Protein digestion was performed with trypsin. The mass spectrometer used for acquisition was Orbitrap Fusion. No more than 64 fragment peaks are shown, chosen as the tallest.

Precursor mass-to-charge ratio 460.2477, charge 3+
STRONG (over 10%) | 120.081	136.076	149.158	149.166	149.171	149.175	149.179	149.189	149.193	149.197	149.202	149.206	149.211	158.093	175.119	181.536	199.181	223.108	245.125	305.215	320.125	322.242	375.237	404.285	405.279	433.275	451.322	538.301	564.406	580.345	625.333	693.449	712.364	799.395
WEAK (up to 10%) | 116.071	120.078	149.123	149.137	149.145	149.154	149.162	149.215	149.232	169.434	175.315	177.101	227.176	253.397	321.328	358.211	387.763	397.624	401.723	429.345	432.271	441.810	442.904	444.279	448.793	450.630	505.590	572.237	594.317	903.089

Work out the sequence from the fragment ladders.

From precursor m/z 460.2477 and charge 3+, the neutral mass comes to 1377.721 Da.

Reading from the C-terminal end, the y series starts at water plus a proton (19.018):
y1 175.119: +156.101 = R
y3 375.237: +200.118 = a mass that would fit L/I + S, or T + V
y4 538.301: +163.064 = Y
y5 625.333: +87.032 = S
y6 712.364: +87.031 = S
y7 799.395: +87.031 = S
The gap from the last y ion to the whole peptide (MH+) is 579.33, which corresponds to a mass that would fit F + Q, after taking off the terminal +304.21

b ladder, read from the N-terminal end, beginning with a proton (1.007):
b1 433.275: +432.268 = Q with the terminal +304.21
b2 580.345: +147.070 = F

These singly charged ions give only part of the sequence: (tmtpro)-QFSSSY(200.118 Da)R.

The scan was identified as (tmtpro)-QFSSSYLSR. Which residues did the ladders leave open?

The gap of 200.118 is LS, calculated 200.116.
The whole peptide comes to 1377.721 Da, against 1377.721 measured.

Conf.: 99%
Matched peaks:
ion	m/z
y1	175.119
y3	375.237
y4	538.301
y5	625.333
y6	712.364
y7	799.395
b1	433.275
b2	580.345
y1-NH3	158.093
y2-NH3	245.125
y3-NH3	358.211
a1	405.279
imm. F	120.081
imm. Y	136.076
intact tag	305.215